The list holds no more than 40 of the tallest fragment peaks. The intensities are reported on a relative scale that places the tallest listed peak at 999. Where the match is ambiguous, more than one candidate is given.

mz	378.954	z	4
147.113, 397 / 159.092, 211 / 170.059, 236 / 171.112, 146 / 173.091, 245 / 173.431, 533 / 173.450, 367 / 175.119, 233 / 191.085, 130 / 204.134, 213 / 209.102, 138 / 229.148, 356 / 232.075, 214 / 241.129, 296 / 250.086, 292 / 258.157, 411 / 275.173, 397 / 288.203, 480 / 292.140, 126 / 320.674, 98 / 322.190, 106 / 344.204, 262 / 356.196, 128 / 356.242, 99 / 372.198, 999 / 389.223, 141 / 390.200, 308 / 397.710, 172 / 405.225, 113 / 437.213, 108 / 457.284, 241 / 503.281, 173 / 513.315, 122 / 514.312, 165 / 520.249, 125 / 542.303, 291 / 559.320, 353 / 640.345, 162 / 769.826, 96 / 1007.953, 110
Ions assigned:
  147.113 y1+
  171.112 internal IG
  204.134 y2+
  209.102 internal AH
  241.129 b2-NH3+
  258.157 b2+
  275.173 y3+
  320.674 y6++
  344.204 a3+
  356.196 y7++
  372.198 b3+
  390.200 y4+
  437.213 internal AHID
  503.281 y5+
  514.312 a5+
  542.303 b5+
  640.345 y6+
Proposed sequence: TRNIGIM(ox)AHIDAGK, 99%
Modifications: oxidation on M7
Chemical formula: C63H109N21O20S
Monoisotopic mass: 1511.7878 Da
Bonds covered: 10 of 13
Protein: Elongation factor G (fusA, Q18CF4)
Protein positions: 10-23
Protein's organism: Clostridioides difficile
Order not fixed by the main ion series: T1-R2, I4-G5, I6-M7

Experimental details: Derived from Clostridioides difficile 630. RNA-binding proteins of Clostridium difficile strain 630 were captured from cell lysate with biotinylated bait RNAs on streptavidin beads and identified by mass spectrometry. The sample was digested using trypsin. Spectra were recorded on Orbitrap Fusion using HCD fragmentation.